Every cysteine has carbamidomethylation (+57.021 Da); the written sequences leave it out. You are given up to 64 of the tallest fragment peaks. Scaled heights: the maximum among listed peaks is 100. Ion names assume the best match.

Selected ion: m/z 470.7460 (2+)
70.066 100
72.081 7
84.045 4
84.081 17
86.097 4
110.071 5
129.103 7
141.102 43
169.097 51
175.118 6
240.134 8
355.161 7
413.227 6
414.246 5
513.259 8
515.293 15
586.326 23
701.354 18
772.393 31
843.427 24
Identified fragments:
* 175.12 = y1 +R
* 414.25 = y4 +APA
* 515.29 = y5 +T
* 586.33 = y6 +A
* 701.35 = y7 +D
* 772.39 = y8 +A
* 843.43 = y9 +A
* 169.10 = b2 +PA
* 240.13 = b3 +A
* 355.16 = b4 +D
* 141.10 = a2
* 70.07 = imm P
Match: PAADATAPAR [very high]
Mods: none | Calculated mass: 939.4774 Da | Precursor mass error: +0.1 ppm | Share of listed intensity explained: 85% | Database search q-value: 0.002 | From protein: Uncharacterized protein (RAM_12460, A0A9R0NUM0) | Taxon: Amycolatopsis mediterranei | Precursor neutral mass: 939.477 Da

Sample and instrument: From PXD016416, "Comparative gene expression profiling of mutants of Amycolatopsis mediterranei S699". Sample origin: Amycolatopsis mediterranei S699. Enzyme used for proteolysis: trypsin. The data come from Q Exactive.